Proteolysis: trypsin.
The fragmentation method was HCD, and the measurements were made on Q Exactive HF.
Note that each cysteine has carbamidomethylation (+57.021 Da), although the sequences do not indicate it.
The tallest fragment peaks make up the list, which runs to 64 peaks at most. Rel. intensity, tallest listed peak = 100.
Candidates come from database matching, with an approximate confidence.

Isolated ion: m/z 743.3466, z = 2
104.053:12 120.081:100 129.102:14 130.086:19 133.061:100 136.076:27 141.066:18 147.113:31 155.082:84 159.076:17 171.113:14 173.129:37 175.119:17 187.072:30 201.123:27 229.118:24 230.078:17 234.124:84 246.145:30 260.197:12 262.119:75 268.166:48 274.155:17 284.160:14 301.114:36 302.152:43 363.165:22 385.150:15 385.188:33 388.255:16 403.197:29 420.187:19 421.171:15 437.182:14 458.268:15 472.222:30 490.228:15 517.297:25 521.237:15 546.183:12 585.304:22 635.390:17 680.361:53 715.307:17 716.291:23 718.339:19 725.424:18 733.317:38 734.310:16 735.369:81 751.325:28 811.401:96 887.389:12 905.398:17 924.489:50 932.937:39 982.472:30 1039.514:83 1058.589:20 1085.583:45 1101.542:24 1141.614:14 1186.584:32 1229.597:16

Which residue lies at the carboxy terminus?
Asparagine, i.e. N.

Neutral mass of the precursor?
Computed: 1484.679 Da. Method: (m/z − 1.00728) × 2.

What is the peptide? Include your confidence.
* NFTGTTEPGFTSIN - 0.99

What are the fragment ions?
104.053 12 unknown
120.081 100 imm(F)
129.102 14 unknown
130.086 19 unknown
133.061 100 y1
136.076 27 unknown
141.066 18 unknown
147.113 31 unknown
155.082 84 unknown
159.076 17 unknown
171.113 14 unknown
173.129 37 unknown
175.119 17 unknown
187.072 30 unknown
201.123 27 unknown
229.118 24 y2-NH3
230.078 17 unknown
234.124 84 a2
246.145 30 y2
260.197 12 unknown
262.119 75 b2
268.166 48 unknown
274.155 17 unknown
284.160 14 unknown
301.114 36 unknown
302.152 43 int. PGF
363.165 22 b3
385.150 15 unknown
385.188 33 unknown
388.255 16 unknown
403.197 29 int. PGFT
420.187 19 b4
421.171 15 unknown
437.182 14 unknown
458.268 15 unknown
472.222 30 unknown
490.228 15 int. PGFTS
517.297 25 unknown
521.237 15 b5
546.183 12 unknown
585.304 22 unknown
635.390 17 unknown
680.361 53 unknown
715.307 17 unknown
716.291 23 unknown
718.339 19 y7-NH3
725.424 18 unknown
733.317 38 b7-H2O
734.310 16 unknown
735.369 81 y7
751.325 28 b7
811.401 96 unknown
887.389 12 b9-H2O
905.398 17 b9
924.489 50 unknown
932.937 39 unknown
982.472 30 unknown
1039.514 83 unknown
1058.589 20 unknown
1085.583 45 unknown
1101.542 24 unknown
1141.614 14 unknown
1186.584 32 unknown
1229.597 16 unknown

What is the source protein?
Photosystem II extrinsic protein O (psbO, P10549), residues 153 to 166.

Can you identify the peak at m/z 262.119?
m/z: 262.119 | Ion: b2 | Description: the first 2 residues (NF), charge 1+